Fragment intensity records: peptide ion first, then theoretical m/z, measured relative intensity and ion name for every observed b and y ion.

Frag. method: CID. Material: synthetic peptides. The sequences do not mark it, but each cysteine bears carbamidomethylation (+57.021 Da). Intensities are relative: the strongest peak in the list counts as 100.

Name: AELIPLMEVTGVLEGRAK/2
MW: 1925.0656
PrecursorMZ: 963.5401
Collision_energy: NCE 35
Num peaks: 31
314.1711 9 b3
427.2551 4 b4
431.2725 7 y4
524.3079 2 b5
560.3151 4 y5
637.3920 2 b6
645.3477 3 y12++
673.3992 10 y6
701.8898 3 y13++
750.4161 100 y14++
768.4324 2 b7
772.4676 4 y7
806.9582 10 y15++
829.4890 14 y8
854.9688 4 b16++
863.5002 14 y16++
890.4873 3 b17++
897.4750 6 b8
928.0215 7 y17++
930.5367 16 y9
996.5435 2 b9
1029.6051 8 y10
1097.5911 3 b10
1154.6125 2 b11
1158.6477 10 y11
1253.6810 4 b12
1289.6882 9 y12
1366.7650 1 b13
1402.7722 3 y13
1495.8076 2 b14
1499.8251 52 y14

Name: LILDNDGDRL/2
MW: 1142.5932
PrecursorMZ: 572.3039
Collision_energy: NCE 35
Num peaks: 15
227.1754 33 b2
288.2030 4 y2
340.2595 8 b3
455.2864 8 b4
459.2198 39 y8++
460.2514 15 y4
506.7565 32 b9++
515.7618 11 y9++
684.3563 3 b6
689.3213 15 y6
804.3483 36 y7
856.4047 2 b8
917.4323 100 y8
1012.5058 3 b9
1030.5164 3 y9

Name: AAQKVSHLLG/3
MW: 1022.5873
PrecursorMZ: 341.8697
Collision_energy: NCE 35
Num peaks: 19
143.0815 19 b2
189.1234 5 y2
200.1212 2 b4++
249.6554 2 b5++
263.6528 3 y5++
271.1401 3 b3
302.2074 5 y3
313.1870 5 y6++
361.7008 7 b7++
377.2345 11 y7++
399.2350 3 b4
418.2429 42 b8++
439.2664 7 y4
441.2638 100 y8++
474.7849 47 b9++
476.7823 55 y9++
526.2984 5 y5
625.3668 2 y6
722.3944 1 b7

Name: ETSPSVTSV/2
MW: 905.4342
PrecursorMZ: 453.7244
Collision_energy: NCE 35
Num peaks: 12
205.1183 19 y2
306.1660 81 y3
318.1296 3 b3
405.2344 11 y4
415.1823 2 b4
492.2664 3 y5
502.2144 3 b5
589.3192 14 y6
601.2828 100 b6
676.3512 3 y7
702.3304 31 b7
789.3625 30 b8

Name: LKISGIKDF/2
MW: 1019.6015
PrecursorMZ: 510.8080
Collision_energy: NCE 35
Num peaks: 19
166.0863 7 y1
221.6548 1 b4++
242.1863 34 b2
281.1132 8 y2
355.2704 23 b3
370.7551 1 b7++
409.2082 17 y3
428.2686 39 b8++
442.3024 7 b4
454.2660 23 y8++
499.3239 9 b5
522.2922 3 y4
579.3137 16 y5
612.4079 14 b6
666.3457 55 y6
740.5029 14 b7
779.4298 100 y7
855.5298 7 b8
907.5247 2 y8

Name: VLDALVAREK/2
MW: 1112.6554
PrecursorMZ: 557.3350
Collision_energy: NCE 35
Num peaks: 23
213.1598 19 b2
276.1554 5 y2
301.6847 2 y5++
328.1867 29 b3
358.2267 2 y6++
393.7452 29 y7++
399.2238 38 b4
419.7609 2 b8++
432.2565 20 y3
451.2587 66 y8++
484.2822 15 b9++
503.2936 74 y4
507.8008 33 y9++
512.3079 28 b5
602.3621 100 y5
611.3763 8 b6
682.4134 3 b7
715.4461 46 y6
786.4832 37 y7
838.5145 16 b8
901.5101 58 y8
967.5571 41 b9
1014.5942 2 y9

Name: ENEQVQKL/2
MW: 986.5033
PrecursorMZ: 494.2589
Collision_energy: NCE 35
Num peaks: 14
244.0928 5 b2
260.1969 100 y2
373.1354 5 b3
388.2554 64 y3
428.7116 21 b7++
429.7376 4 y7++
487.3239 37 y4
501.1940 2 b4
600.2624 15 b5
615.3824 16 y5
728.3210 35 b6
744.4250 14 y6
856.4159 7 b7
858.4680 1 y7